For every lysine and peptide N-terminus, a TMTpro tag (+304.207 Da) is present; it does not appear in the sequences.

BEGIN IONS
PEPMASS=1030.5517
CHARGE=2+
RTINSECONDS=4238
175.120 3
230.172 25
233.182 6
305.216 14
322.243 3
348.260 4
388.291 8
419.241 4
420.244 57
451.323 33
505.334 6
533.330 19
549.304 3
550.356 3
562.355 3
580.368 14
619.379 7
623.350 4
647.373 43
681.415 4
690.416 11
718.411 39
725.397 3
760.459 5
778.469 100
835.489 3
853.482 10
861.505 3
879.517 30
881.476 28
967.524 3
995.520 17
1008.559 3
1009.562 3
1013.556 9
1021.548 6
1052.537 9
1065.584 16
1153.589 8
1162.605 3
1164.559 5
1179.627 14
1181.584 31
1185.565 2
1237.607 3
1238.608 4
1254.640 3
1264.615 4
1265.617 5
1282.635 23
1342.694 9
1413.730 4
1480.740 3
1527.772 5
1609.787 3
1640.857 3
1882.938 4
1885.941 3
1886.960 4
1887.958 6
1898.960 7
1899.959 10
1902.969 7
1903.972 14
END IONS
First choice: DINAYNGETPTEK
Est. probability: 99%
Next best: none
Modified residues: only the fixed ones
Formula: C77[13C]14H144N18[15N]4O31
Theoretical neutral mass: 2059.0719 Da
Precursor error: +8.2 ppm
Explained intensity: 81%
Bond coverage: 12 of 12
Protein match: Peroxiredoxin-6 (Prdx6, O08709)
Position in protein: 85-97
Species: Mus musculus
Precursor neutral mass: 2059.089 Da
Order taken from the database: none
Fragment matches: 451.323 = y1 | 580.368 = y2 | 681.415 = y3 | 778.469 = y4 | 879.517 = y5 | 1008.559 = y6 | 1065.584 = y7 | 1179.627 = y8 | 1342.694 = y9 | 1413.730 = y10 | 1527.772 = y11 | 1640.857 = y12 | 420.244 = b1 | 533.330 = b2 | 647.373 = b3 | 718.411 = b4 | 881.476 = b5 | 995.520 = b6 | 1052.537 = b7 | 1181.584 = b8 | 1282.635 = b9 | 1480.740 = b11 | 1609.787 = b12 | 562.355 = y2-H2O | 760.459 = y4-H2O | 861.505 = y5-H2O | 1162.605 = y8-NH3 | 1164.559 = b8-NH3 | 1264.615 = b9-H2O | 1265.617 = b9-NH3 | 505.334 = a2 | 619.379 = a3 | 690.416 = a4 | 853.482 = a5 | 967.524 = a6 | 1153.589 = a8 | 1254.640 = a9 | 1021.548 = prec-H2O++ | 305.216 = cleaved tag | 1009.562 = y6 isotope

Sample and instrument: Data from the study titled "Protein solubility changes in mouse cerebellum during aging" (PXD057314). Sample: Mus musculus. The study examines how protein solubility in mouse cerebellum changes with age, profiling soluble and insoluble (insolubilome) tissue fractions. Samples were pooled in one 18-plex TMT set, and each run is one basic pH reverse phase fraction of that pooled mix. Conditions of this sample: run type: fraction series; material: cerebellum; fraction: 54. The protease used was trypsin. Fragment spectra were generated by HCD and measured on Orbitrap Exploris 480.